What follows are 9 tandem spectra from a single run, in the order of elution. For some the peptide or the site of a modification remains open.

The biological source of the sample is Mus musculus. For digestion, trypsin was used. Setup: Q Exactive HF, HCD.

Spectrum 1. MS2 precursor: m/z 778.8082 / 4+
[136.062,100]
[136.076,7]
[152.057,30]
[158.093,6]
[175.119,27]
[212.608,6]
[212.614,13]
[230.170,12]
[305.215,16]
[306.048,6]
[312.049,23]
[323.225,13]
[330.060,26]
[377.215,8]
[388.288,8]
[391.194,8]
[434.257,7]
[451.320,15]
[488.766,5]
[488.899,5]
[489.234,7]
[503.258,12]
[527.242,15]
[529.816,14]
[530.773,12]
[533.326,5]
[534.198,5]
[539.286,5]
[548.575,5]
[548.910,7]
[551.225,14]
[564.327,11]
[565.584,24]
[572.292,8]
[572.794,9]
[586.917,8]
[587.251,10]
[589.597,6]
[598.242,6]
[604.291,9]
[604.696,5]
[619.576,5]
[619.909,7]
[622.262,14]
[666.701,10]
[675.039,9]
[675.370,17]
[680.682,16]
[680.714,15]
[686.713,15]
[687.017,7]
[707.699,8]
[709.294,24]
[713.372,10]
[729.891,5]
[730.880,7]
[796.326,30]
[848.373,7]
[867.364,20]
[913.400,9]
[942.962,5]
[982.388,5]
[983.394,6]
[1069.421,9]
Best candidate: (tmtpro)-RYESYGM(ox)HS(ph)DDDANSDASSAC(cam)SER via the M+2 peak (likely, 80%); else (tmtpro)-RYESYGM(ox)HSDDDANS(ph)DASSAC(cam)SER via the M+2 peak (unlikely, 10%)
Too few site-determining ions to place the modification firmly.
Observed mass: 3111.204 Da (M+2 peak)
Identified fragments (first sequence):
ion	m/z
y7	796.33
y1	175.12
y6	709.29
y8	867.36
whole tag	305.22
y5	622.26
y4	551.23
b6^2+	530.77
y10	1069.42
b7^2+	604.29
y3	391.19
b3^2+	377.22
b12^3+ M+1	619.91
immonium Y	136.08
y9 M+1	983.39
y1-NH3	158.09
y9	982.39
y4-NH3	534.20
b12^3+	619.58

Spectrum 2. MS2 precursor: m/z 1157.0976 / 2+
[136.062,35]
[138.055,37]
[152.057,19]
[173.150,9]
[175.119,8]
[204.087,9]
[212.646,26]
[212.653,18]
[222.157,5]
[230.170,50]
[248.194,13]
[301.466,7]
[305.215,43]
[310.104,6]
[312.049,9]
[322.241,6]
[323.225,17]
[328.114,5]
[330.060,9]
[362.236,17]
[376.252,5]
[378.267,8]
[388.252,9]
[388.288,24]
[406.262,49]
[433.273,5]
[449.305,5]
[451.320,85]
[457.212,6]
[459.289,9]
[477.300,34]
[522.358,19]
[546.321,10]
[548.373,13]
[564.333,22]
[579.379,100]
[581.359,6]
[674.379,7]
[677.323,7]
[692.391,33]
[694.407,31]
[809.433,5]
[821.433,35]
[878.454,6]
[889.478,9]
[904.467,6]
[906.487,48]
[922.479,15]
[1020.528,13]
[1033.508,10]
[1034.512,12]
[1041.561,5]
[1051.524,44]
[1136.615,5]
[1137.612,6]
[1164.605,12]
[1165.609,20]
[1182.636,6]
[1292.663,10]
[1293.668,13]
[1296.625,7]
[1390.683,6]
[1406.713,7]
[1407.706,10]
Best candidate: (tmtpro)-TASQETELQNPDDGAK(tmtpro) via the M+1 peak (confident, 99%)
Matched intensity: 64%
Backbone bonds with an ion: 15 of 15
Observed mass: 2312.181 Da (M+1 peak)
Identified fragments:
ion	m/z
y3	579.38
y1	451.32
b1	406.26
y6	906.49
b7	1051.52
whole tag	305.22
b5	821.43
b2	477.30
b4	692.39
y4	694.41
b3	564.33
b8 M+1	1165.61
y2	522.36
b6	922.48
b9 M+1	1293.67
y7	1020.53
b7-H2O M+1	1034.51
b8	1164.61
b3-H2O	546.32
b7-H2O	1033.51
b9	1292.66
b10 M+1	1407.71
b2-H2O	459.29
a1	378.27
b10	1406.71
b4-H2O	674.38
b6-H2O	904.47
a8 M+1	1137.61
int(PDD)	328.11
a8	1136.62
y5	809.43
a2	449.31

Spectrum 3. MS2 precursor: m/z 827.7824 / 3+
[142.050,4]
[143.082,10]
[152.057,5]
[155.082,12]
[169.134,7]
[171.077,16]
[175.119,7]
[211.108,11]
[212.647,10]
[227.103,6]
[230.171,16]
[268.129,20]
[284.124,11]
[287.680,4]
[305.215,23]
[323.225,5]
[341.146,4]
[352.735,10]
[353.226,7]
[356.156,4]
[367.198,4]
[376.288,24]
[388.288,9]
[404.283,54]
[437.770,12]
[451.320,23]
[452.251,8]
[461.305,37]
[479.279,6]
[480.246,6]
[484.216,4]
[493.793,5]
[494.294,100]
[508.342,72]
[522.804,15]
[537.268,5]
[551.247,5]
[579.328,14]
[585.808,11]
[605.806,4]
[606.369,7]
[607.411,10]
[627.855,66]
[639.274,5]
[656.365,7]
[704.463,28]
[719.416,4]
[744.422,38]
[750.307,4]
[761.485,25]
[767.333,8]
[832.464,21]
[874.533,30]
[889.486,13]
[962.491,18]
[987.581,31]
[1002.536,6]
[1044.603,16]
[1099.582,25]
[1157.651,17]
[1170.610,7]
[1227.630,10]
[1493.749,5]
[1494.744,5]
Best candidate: (tmtpro)-VGP(ox)P(ox)GPSGNAGPP(ox)GP(ox)P(ox)GPVGK(tmtpro) (likely, 75%)
Observed mass: 2480.325 Da
Identified fragments:
ion	m/z
y7^2+	494.29
y2	508.34
y10^2+	627.86
b1	404.28
b5	744.42
b2	461.31
y7	987.58
y6	874.53
y4	704.46
y5	761.49
a1	376.29
whole tag	305.22
y1	451.32
int(P(ox)GP)	268.13
y9	1157.65
int(GP(ox))	171.08
y8	1044.60
y8^2+	522.80
y9^2+	579.33
y6^2+	437.77
int(GP)	155.08
int(PP(ox))	211.11
int(GP(ox)P(ox))	284.12
b11	1227.63
y3	607.41
int(GP(ox)-CO)	143.08
y4^2+	352.74
b10	1170.61
y11^2+	656.37
int(P(ox)P(ox))	227.10
int(P(ox)P(ox)GPV)	480.25
b14	1494.74
int(PP(ox)GP(ox)P(ox)G)	551.25
int(P(ox)P(ox)GPVG)	537.27
int(PSGNAG)	484.22
int(P(ox)GPV)	367.20
int(GP(ox)P(ox)G)	341.15
int(PSGN)	356.16

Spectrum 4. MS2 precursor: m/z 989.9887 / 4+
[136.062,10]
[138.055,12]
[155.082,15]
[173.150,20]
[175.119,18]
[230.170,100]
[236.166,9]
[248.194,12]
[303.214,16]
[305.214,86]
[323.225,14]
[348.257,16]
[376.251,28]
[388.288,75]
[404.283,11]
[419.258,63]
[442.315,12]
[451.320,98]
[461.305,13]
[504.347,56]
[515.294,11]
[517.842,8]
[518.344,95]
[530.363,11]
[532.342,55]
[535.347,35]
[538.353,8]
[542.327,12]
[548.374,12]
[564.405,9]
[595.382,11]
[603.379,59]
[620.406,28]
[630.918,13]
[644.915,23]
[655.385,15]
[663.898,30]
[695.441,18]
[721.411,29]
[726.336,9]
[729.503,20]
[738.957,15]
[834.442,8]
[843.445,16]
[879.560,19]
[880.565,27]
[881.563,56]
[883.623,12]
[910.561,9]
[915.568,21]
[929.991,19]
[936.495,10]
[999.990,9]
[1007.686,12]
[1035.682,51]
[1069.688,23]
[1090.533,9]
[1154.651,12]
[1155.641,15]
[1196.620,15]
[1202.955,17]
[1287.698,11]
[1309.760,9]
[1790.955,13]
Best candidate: (tmtpro)-NLAK(tmtpro)PGVTSTS(ph)DS(ph)EDEDDQEGEK(tmtpro)K(tmtpro) via the M+1 peak (possible, 55%); else (tmtpro)-NLAK(tmtpro)PGVTST(ph)SDS(ph)EDEDDQEGEK(tmtpro)K(tmtpro) via the M+1 peak (unlikely, 25%); else (tmtpro)-NLAK(tmtpro)PGVTS(ph)TSDS(ph)EDEDDQEGEK(tmtpro)K(tmtpro) via the M+1 peak (unlikely, 5%)
Too few site-determining ions to place the modification firmly.
Observed mass: 3955.926 Da (M+1 peak)
Identified fragments (first sequence):
ion	m/z
y1	451.32
b4^2+	518.34
whole tag	305.21
b1	419.26
b3	603.38
a2	504.35
b2	532.34
b4	1035.68
y4^2+	535.35
y6^2+	663.90
y7^2+	721.41
y4	1069.69
b7^2+	644.92
b8^2+	695.44
y9^2+	843.45
y6-NH3^2+	655.39
b9^2+	738.96
int(PG)	155.08
a4	1007.69
y2^2+	442.32
y2	883.62
int(K(tmtpro)P)	530.36
b6^2+	595.38
y12-H3PO4^2+	999.99
y6-NH3	1309.76
y9-H2O^2+	834.44

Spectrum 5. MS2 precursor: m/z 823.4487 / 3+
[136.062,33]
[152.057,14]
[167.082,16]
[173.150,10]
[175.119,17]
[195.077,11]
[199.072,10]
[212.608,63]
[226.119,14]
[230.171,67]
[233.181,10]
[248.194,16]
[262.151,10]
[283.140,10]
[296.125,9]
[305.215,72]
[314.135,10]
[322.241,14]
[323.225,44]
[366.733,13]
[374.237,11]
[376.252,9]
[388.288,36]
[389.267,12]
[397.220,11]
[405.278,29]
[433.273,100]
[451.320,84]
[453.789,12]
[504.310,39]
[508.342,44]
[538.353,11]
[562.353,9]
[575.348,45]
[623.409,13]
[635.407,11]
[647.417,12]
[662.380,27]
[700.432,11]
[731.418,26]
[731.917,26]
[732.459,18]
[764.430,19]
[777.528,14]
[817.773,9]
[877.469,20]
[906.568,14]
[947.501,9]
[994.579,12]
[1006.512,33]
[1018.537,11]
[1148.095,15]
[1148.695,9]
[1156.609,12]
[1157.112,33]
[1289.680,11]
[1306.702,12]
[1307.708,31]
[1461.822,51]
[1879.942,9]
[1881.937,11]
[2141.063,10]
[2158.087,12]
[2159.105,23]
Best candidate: (tmtpro)-QAASSQEPSELEELRGK(tmtpro) via the M+1 peak (confident, 99%)
Matched intensity: 48%
Backbone bonds with an ion: 11 of 16
Observed mass: 2467.324 Da (M+1 peak)
Identified fragments:
ion	m/z
b1	433.27
y1	451.32
whole tag	305.22
y10	1461.82
b3	575.35
y2	508.34
b2	504.31
b7	1006.51
a1	405.28
b4	662.38
y10^2+ M+1	731.92
y10^2+	731.42
b6	877.47
y4	777.53
y5	906.57
y4^2+	389.27
y5^2+	453.79
y3-NH3	647.42
int(EPS)	314.14
int(EPS-H2O)	296.13
y7	1148.70

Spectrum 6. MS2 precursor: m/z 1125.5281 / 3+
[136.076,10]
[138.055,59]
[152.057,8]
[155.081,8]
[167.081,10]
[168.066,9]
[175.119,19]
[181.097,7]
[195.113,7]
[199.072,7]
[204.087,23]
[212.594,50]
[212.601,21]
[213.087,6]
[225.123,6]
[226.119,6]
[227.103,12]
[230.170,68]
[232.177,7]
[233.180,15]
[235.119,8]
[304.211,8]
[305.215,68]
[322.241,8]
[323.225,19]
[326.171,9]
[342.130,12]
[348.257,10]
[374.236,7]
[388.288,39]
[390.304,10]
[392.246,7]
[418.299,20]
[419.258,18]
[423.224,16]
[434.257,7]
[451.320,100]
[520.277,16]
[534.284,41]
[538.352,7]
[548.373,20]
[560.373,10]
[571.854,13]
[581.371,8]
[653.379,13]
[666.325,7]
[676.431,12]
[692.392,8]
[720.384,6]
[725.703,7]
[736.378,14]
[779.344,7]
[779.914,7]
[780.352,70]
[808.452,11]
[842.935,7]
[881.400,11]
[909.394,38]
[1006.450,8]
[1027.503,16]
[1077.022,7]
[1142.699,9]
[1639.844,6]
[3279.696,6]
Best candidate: (tmtpro)-NDMDEPPPLDYGS(ph)GEDDGK(tmtpro)SDK(tmtpro) via the M+1 peak (probable, 85%); else (tmtpro)-NDMDEPPPLDY(ph)GSGEDDGK(tmtpro)SDK(tmtpro) via the M+1 peak (unlikely, 5%)
Too few site-determining ions to place the modification firmly.
Matched intensity: 43%
Backbone bonds with an ion: 9 of 21
Observed mass: 3373.562 Da (M+1 peak)
Identified fragments (first sequence):
ion	m/z
y1	451.32
b4	780.35
whole tag	305.22
b2	534.28
b5	909.39
b1	419.26
int(PPLD)	423.22
int(PPPLD)	520.28
y3	653.38
y5^2+	571.85
int(DEP)	342.13
a5	881.40
immonium Y	136.08
y5	1142.70
int(PLD)	326.17
int(DGK(tmtpro)S)	692.39
b6	1006.45
y11-H3PO4^2+	842.94
y9^2+	779.91
int(DDGK(tmtpro))	720.38

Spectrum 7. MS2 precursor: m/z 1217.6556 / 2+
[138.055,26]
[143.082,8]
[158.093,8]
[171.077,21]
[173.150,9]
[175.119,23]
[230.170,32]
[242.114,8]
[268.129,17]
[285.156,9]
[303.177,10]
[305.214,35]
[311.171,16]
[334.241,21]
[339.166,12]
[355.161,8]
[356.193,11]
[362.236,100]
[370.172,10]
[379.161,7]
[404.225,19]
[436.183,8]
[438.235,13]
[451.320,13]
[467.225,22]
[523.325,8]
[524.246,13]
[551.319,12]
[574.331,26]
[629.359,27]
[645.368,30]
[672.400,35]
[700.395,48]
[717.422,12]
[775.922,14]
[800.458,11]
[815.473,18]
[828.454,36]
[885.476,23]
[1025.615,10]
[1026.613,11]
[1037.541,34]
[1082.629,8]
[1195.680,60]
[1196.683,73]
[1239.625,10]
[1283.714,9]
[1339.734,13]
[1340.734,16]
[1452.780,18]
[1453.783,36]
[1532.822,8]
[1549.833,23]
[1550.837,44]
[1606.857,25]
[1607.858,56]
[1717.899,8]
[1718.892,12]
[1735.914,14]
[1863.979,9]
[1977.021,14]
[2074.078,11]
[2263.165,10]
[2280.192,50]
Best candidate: (tmtpro)-GPP(ox)GAQGPP(ox)GSP(ox)GPLGIAGLTGAR (likely, 70%)
Observed mass: 2433.297 Da
Identified fragments:
ion	m/z
b1	362.24
y13 M+1	1196.68
y13	1195.68
b5	700.40
b6	828.45
whole tag	305.21
a5	672.40
y7	645.37
b4	629.36
y6	574.33
y18	1606.86
y17	1549.83
b7	885.48
y1	175.12
int(PP(ox)GAQ)	467.23
a1	334.24
int(P(ox)G)	171.08
y4	404.23
y9	815.47
y16	1452.78
int(PP(ox)G)	268.13
y15 M+1	1340.73
int(P(ox)GPLG)	438.24
y15	1339.73
int(PP(ox)GAQG)	524.25
y19-NH3 M+1	1718.89
int(PP(ox)GA)	339.17
int(P(ox)GPLGI)	551.32
y11 M+1	1026.61
a6	800.46
y3	303.18
b11	1239.63
int(P(ox)GAQ)	370.17
y11	1025.62
y12	1082.63
int(P(ox)GA)	242.11
y1-NH3	158.09
int(PP(ox)GS)	355.16
y19-NH3	1717.90
int(P(ox)G-CO)	143.08

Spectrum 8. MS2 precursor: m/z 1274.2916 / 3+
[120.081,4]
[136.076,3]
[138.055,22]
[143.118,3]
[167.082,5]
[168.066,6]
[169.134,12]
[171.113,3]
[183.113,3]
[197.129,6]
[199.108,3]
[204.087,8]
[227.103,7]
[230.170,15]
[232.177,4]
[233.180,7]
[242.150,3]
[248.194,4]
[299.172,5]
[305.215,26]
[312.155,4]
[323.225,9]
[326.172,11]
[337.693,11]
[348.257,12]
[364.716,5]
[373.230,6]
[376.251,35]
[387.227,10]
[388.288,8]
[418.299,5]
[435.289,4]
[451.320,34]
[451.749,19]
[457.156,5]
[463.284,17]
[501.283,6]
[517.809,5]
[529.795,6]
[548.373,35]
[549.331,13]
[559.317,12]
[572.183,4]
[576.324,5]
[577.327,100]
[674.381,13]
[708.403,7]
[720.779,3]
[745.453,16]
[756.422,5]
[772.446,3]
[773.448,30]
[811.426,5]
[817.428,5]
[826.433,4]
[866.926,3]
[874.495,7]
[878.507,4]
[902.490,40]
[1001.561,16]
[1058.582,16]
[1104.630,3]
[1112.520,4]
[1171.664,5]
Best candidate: (tmtpro)-ASNPVEVGIQVTPEDDDC(cam)LS(ph)TSSRGIC(cam)PK(tmtpro) via the M+1 peak (unlikely, 30%); else (tmtpro)-ASNPVEVGIQVTPEDDDC(cam)LSTS(ph)SRGIC(cam)PK(tmtpro) via the M+1 peak (unlikely, 25%); else (tmtpro)-ASNPVEVGIQVTPEDDDC(cam)LSTSS(ph)RGIC(cam)PK(tmtpro) via the M+1 peak (unlikely, 20%); else (tmtpro)-ASNPVEVGIQVTPEDDDC(cam)LST(ph)SSRGIC(cam)PK(tmtpro) via the M+1 peak (unlikely, 15%)
Too few site-determining ions to place the modification firmly.
Observed mass: 3819.853 Da (M+1 peak)
Identified fragments (first sequence):
ion	m/z
b3	577.33
b6	902.49
y2	548.37
b1	376.25
y1	451.32
b5	773.45
whole tag	305.22
b2	463.28
b7	1001.56
b8	1058.58
a5	745.45
b4	674.38
a3	549.33
int(PV-CO)	169.13
b3-H2O	559.32
a1	348.26
int(PVE)	326.17
y3	708.40
int(PE)	227.10
a6	874.50
int(PV)	197.13
int(GIQ)	299.17
int(PEDD)	457.16
b9	1171.66
b5-NH3	756.42
y6^2+	517.81
a2	435.29
y5	878.51
int(PEDDD)	572.18
y12-H3PO4^2+	826.43
int(IQ)	242.15
int(TP)	199.11
int(GI)	171.11
int(GI-CO)	143.12

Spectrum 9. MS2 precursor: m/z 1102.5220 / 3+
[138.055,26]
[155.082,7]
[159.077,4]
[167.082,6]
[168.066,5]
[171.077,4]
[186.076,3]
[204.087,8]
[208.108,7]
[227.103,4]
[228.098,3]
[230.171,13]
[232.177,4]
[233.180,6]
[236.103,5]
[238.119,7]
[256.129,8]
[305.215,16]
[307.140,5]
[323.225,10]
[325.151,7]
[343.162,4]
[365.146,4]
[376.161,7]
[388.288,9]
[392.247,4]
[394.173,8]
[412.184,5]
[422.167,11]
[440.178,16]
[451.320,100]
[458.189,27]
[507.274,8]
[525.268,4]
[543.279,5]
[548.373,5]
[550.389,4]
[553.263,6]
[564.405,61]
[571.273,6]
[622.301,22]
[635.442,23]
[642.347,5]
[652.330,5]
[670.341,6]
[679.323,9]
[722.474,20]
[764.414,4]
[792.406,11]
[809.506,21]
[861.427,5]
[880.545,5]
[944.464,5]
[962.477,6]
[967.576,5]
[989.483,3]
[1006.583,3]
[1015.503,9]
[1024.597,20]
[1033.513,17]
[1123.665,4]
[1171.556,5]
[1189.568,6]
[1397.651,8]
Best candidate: (tmtpro)-SDDGLS(ph)TASS(ph)PEPGTSDLVGSASSALK(tmtpro) via the M+1 peak (possible, 40%); else (tmtpro)-SDDGLST(ph)ASS(ph)PEPGTSDLVGSASSALK(tmtpro) via the M+1 peak (unlikely, 10%); else (tmtpro)-SDDGLS(ph)TASSPEPGTS(ph)DLVGSASSALK(tmtpro) via the M+1 peak (unlikely, 10%); else (tmtpro)-SDDGLS(ph)TAS(ph)SPEPGTSDLVGSASSALK(tmtpro) via the M+1 peak (unlikely, 5%)
Too few site-determining ions to place the modification firmly.
Observed mass: 3304.544 Da (M+1 peak)
Identified fragments (first sequence):
ion	m/z
y1	451.32
y2	564.41
int(PGTSD)	458.19
y3	635.44
b3	622.30
y5	809.51
y8	1024.60
y4	722.47
b8-H3PO4	1033.51
whole tag	305.22
b5	792.41
b4	679.32
b2	507.27
int(PGT)	256.13
int(PG)	155.08
int(PGT-H2O)	238.12
b7-H3PO4	962.48
int(PGTSDL)	571.27
y6	880.55
b6-H3PO4	861.43
y7	967.58
int(PE)	227.10
b1	392.25
a5	764.41
int(AS)	159.08
y9	1123.67
int(PGTS)	343.16
y8-H2O	1006.58